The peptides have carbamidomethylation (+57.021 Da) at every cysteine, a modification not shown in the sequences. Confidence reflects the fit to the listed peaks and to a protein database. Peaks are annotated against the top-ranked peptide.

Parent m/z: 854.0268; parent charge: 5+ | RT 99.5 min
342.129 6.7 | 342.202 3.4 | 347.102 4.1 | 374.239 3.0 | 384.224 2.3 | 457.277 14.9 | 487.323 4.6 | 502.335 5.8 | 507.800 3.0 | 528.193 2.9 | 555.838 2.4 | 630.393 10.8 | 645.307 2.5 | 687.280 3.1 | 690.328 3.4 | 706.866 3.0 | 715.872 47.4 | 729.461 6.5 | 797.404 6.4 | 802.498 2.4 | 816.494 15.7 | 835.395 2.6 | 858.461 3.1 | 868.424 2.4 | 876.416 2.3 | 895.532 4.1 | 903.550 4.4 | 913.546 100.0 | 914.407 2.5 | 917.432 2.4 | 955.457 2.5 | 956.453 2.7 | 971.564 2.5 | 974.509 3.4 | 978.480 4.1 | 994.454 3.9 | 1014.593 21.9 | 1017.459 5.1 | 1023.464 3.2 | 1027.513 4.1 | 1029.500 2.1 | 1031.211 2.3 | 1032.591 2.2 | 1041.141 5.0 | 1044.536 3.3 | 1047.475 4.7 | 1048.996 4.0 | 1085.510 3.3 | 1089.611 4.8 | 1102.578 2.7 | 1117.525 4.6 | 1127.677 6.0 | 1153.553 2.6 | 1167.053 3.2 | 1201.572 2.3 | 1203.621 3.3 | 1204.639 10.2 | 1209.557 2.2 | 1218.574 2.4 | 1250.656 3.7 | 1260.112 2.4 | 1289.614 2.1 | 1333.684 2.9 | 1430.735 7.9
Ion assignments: 347.10 is b(3), 457.28 is y(8)++, 502.34 is y(4), 507.80 is y(9)++, 630.39 is y(5), 687.28 is b(7)-H2O, 729.46 is y(6), 816.49 is y(7), 876.42 is b(16)++, 895.53 is y(8)-H2O, 913.55 is y(8), 994.45 is b(28)+++, 1014.59 is y(9), 1023.46 is b(29)+++, 1127.68 is y(10)
Peptide call: ACDSGTILQHSVNRPDSSGIHVSVTCSDSALTPSVQTLLR [0.90]
Modifications: only the fixed ones | Chemical formula: C176H293N55O64S2 | Theoretical neutral mass: 4265.0805 Da | Precursor mass error: +4.0 ppm | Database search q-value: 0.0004 | Protein: NIF3-like protein 1 (nif3l1, A0A8C4DXX1) | Position in protein: 244-283

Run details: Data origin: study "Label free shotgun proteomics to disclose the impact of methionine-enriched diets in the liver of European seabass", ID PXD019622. Sample origin: Dicentrarchus labrax. The protein sample was treated with trypsin for digestion. Mass spectrometer used: Q Exactive.